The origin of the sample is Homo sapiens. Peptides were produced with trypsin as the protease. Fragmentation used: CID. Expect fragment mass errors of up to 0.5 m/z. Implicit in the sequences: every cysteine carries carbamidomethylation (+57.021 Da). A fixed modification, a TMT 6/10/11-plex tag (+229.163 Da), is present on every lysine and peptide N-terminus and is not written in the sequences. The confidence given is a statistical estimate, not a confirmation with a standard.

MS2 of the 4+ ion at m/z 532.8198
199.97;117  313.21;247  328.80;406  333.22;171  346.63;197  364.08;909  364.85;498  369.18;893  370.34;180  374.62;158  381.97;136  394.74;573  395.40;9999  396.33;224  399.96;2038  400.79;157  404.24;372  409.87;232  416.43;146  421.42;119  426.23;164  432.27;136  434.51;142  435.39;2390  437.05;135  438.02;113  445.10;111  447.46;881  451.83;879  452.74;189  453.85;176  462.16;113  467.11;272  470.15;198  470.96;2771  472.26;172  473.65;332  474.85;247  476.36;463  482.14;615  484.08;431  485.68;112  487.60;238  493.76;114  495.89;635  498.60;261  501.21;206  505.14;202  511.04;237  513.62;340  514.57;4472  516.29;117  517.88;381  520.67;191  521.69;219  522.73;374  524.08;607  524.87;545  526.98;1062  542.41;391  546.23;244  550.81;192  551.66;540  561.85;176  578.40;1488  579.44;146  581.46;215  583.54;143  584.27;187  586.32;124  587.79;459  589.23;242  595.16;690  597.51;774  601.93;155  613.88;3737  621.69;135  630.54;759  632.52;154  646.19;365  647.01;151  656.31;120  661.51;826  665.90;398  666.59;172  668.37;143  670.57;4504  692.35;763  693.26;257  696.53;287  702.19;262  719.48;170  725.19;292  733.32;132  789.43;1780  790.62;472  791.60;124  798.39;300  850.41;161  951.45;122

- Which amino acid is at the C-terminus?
  Arginine (R)

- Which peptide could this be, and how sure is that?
  AAAAAAAAAASGAAIPPLIPPR - 0.99

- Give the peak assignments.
  364.08  b7 2+
369.18  y3
370.34  y3 iso1
395.40  y7 2+
399.96  b8 2+
435.39  b9 2+
451.83  y8 2+
470.96  b10 2+
482.14  y4
514.57  b11 2+
578.40  b13 2+
613.88  b14 2+
630.54  y13 2+
661.51  b15-H2O 2+
665.90  y14 2+
670.57  b15 2+
789.43  y7
790.62  y7 iso1
798.39  b8

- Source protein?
  Insulin receptor substrate 4 (IRS4, O14654), residues 124 to 145.

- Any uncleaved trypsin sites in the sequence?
  No missed cleavages.

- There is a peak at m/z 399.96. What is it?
  That peak, m/z 399.96, is b8 2+: the first 8 residues (AAAAAAAA), charge 2+.